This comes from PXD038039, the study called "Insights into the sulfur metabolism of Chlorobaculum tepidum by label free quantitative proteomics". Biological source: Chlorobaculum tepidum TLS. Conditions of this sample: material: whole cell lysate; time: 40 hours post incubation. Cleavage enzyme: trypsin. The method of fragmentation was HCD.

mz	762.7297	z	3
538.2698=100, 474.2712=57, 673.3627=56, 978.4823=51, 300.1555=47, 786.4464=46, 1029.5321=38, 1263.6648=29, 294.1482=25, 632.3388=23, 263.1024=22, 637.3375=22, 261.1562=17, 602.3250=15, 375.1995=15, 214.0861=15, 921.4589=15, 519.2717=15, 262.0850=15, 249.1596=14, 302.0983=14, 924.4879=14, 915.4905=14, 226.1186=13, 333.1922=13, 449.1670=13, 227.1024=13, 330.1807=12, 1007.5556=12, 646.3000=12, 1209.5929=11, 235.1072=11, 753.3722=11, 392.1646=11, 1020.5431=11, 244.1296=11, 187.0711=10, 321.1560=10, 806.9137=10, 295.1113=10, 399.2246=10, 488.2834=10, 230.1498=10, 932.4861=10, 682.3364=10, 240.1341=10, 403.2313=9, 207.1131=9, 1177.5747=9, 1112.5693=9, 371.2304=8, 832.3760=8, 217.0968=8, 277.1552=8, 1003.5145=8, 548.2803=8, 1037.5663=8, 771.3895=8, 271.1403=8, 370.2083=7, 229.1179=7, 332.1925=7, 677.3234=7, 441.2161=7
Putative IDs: {"ADLVYLAGGYPELHAEALAANK": "very likely"}
PTMs: none; Molecular formula: C104H160N26O32; Bonds covered: 9 of 21; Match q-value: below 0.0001; Source protein: Cobyrinate a,c-diamide synthase (cbiA-1, Q8KDW5); Observed mass: 2285.167 Da; Order taken from the database: A1-D2, Y5-Y10, P11-E12, H14-L18, N21-K22
Peak assignments:
187.0711 → b2
244.1296 → y2-NH3
261.1562 → y2
300.1555 → b3
332.1925 → y3
371.2304 → a4
399.2246 → b4
403.2313 → y4
632.3388 → y12(2+)
924.4879 → y9
1020.5431 → y10-NH3
1037.5663 → y10
1263.6648 → y12
Probably co-isolated: FDEGVGPAAYWWK [z=2] - b2 263.1024, y2 333.1922, b4 449.1670, y3 519.2717, y4 682.3364, y5 753.3722, y7 921.4589, y8 978.4823